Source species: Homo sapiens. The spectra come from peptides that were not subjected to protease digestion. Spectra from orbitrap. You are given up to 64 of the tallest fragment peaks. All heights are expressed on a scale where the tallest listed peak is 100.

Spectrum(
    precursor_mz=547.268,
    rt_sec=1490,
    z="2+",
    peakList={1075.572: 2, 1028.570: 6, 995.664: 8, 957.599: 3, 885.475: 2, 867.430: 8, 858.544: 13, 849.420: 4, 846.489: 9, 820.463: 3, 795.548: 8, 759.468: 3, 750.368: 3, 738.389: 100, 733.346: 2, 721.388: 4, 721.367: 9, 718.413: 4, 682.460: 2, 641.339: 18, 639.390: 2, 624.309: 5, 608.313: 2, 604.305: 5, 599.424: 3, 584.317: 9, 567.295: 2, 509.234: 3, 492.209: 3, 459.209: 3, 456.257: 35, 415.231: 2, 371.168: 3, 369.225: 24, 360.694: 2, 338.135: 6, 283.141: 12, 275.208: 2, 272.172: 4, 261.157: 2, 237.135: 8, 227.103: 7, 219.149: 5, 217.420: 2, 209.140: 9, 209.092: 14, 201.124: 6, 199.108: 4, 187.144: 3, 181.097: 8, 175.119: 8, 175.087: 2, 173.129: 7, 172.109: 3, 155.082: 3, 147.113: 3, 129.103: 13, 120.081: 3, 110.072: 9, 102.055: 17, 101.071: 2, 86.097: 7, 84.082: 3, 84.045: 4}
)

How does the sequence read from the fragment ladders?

The 2+ precursor ion, m/z 547.268, has neutral mass 1092.521 Da.

y ladder, read from the C-terminal end, beginning with water plus a proton (19.018):
y1 175.119: +156.101 = R
y2 272.172: +97.053 = P
y3 369.225: +97.053 = P
y4 456.257: +87.032 = S
y5 584.317: +128.060 = Q
y6 641.339: +57.022 = G
y7 738.389: +97.050 = P
y8 867.430: +129.041 = E
Beyond the last y ion, up to the whole peptide (MH+): 226.10 = a gap that fits E + P (order open)

Putting the steps together: <226.10>EPGQSPPR. This is not a full sequence.

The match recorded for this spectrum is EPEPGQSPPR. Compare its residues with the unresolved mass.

The gap of 226.10 is EP, calculated 226.095.
Its calculated mass is 1092.520 Da, and the precursor gives 1092.521.

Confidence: near certain
Peak labels:
84.05 imm(E-H2O)
101.07 imm(Q)
102.06 a1+
155.08 internal PG
175.12 y1+
199.11 a2+
209.09 b2-H2O+
227.10 b2+
272.17 y2+
283.14 internal PGQ
338.14 b3-H2O+
360.69 y7-H2O++
369.23 y3+
456.26 y4+
492.21 b5-H2O+
509.23 internal PEPGQ
567.30 y5-NH3+
584.32 y5+
624.31 y6-NH3+
641.34 y6+
721.37 y7-NH3+
738.39 y7+
849.42 y8-H2O+
867.43 y8+